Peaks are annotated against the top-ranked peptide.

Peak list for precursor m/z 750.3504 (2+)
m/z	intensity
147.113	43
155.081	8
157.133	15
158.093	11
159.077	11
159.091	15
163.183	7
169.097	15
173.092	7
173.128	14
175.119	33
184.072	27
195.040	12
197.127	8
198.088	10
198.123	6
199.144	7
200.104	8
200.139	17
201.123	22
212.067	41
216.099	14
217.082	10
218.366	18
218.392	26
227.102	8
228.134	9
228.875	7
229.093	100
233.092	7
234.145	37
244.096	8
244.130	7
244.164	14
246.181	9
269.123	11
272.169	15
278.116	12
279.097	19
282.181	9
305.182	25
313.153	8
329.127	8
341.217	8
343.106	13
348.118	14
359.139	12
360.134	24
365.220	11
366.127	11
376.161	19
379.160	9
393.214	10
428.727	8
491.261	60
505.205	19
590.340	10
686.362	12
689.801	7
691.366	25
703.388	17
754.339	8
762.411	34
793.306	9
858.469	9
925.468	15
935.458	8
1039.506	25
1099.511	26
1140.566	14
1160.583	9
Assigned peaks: y1 (147.11); int AT-18 (155.08); int AS (159.08); imm. W (159.09); int AT (173.09); int TV-28 (173.13); int TN-18 (198.09); int TV (201.12); b2-17 (212.07); int TN (216.10); b2 (229.09); y2 (234.15); y3 (305.18); b3-17 (343.11); b3 (360.13); int TNY (379.16); y4 (491.26); y6 (691.37); y7 (762.41); y8 (925.47); y9 (1039.51); y10 (1140.57)
Best hit: NNMTNYATVWASK
ID confidence: firm
Formula: C65H98N18O21S
Calculated monoisotopic mass: 1498.6875 Da
Share of listed intensity explained: 49%
Bonds covered: 10 of 12
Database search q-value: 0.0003
Species: Homo sapiens

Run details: The sample originates from Homo sapiens. The study tests a T2A self-cleaving peptide and a non-cleavable mutant as matched controls for TurboID proximity labeling, so that the protein of interest is present in both experimental and control setups. It is applied to find interactors of the glucocorticoid receptor and the SARS-CoV-2 nucleocapsid and NSP7 proteins in doxycycline-inducible human cells. Conditions of this sample: material: cells; extract: streptavidin pull-down of biotinylated proteins. The protein sample was treated with trypsin for digestion. Instrument | Q Exactive HF. Fragment m/z values are singly charged equivalents where a charge could be assigned, and as recorded otherwise.